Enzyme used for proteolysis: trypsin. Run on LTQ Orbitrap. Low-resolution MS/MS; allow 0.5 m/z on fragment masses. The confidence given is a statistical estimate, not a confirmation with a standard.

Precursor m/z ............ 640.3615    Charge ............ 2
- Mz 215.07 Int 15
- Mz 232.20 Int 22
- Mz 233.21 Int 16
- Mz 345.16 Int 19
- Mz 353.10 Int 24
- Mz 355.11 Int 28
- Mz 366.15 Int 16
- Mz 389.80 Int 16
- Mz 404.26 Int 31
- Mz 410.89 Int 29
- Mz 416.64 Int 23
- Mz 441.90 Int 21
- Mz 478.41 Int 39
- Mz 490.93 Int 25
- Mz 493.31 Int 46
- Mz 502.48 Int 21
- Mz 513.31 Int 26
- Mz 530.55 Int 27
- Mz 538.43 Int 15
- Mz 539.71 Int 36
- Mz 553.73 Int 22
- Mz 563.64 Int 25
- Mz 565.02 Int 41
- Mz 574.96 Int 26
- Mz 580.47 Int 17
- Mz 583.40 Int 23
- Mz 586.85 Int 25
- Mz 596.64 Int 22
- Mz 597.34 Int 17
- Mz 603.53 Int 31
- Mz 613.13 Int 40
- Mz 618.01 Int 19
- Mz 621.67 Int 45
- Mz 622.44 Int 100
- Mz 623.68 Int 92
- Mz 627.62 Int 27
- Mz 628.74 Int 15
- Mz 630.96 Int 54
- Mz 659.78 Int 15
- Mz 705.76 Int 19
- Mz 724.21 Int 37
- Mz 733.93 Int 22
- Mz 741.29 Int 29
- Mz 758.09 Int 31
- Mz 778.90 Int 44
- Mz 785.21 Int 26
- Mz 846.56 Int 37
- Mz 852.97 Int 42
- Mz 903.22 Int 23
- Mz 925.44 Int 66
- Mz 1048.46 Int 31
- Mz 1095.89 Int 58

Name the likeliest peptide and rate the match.
#1 ALGLFQSFALGR (very strong, 99%)

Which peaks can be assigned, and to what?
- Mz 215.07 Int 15 y2-NH3
- Mz 232.20 Int 22 y2
- Mz 233.21 Int 16 n/a
- Mz 345.16 Int 19 y3
- Mz 353.10 Int 24 n/a
- Mz 355.11 Int 28 b4
- Mz 366.15 Int 16 n/a
- Mz 389.80 Int 16 y7++
- Mz 404.26 Int 31 n/a
- Mz 410.89 Int 29 n/a
- Mz 416.64 Int 23 n/a
- Mz 441.90 Int 21 n/a
- Mz 478.41 Int 39 n/a
- Mz 490.93 Int 25 n/a
- Mz 493.31 Int 46 n/a
- Mz 502.48 Int 21 b5
- Mz 513.31 Int 26 n/a
- Mz 530.55 Int 27 n/a
- Mz 538.43 Int 15 n/a
- Mz 539.71 Int 36 n/a
- Mz 553.73 Int 22 n/a
- Mz 563.64 Int 25 n/a
- Mz 565.02 Int 41 n/a
- Mz 574.96 Int 26 n/a
- Mz 580.47 Int 17 n/a
- Mz 583.40 Int 23 n/a
- Mz 586.85 Int 25 n/a
- Mz 596.64 Int 22 n/a
- Mz 597.34 Int 17 n/a
- Mz 603.53 Int 31 n/a
- Mz 613.13 Int 40 n/a
- Mz 618.01 Int 19 n/a
- Mz 621.67 Int 45 n/a
- Mz 622.44 Int 100 n/a
- Mz 623.68 Int 92 n/a
- Mz 627.62 Int 27 n/a
- Mz 628.74 Int 15 n/a
- Mz 630.96 Int 54 precursor-H2O++
- Mz 659.78 Int 15 n/a
- Mz 705.76 Int 19 n/a
- Mz 724.21 Int 37 n/a
- Mz 733.93 Int 22 n/a
- Mz 741.29 Int 29 n/a
- Mz 758.09 Int 31 n/a
- Mz 778.90 Int 44 n/a
- Mz 785.21 Int 26 n/a
- Mz 846.56 Int 37 n/a
- Mz 852.97 Int 42 n/a
- Mz 903.22 Int 23 n/a
- Mz 925.44 Int 66 y8
- Mz 1048.46 Int 31 b10
- Mz 1095.89 Int 58 n/a

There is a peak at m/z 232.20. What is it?
The peak at m/z 232.20 is assigned to y2, which represents the last 2 residues (GR), charge 1+.

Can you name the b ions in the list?
b4, b5 and b10.

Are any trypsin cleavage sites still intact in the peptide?
None were missed.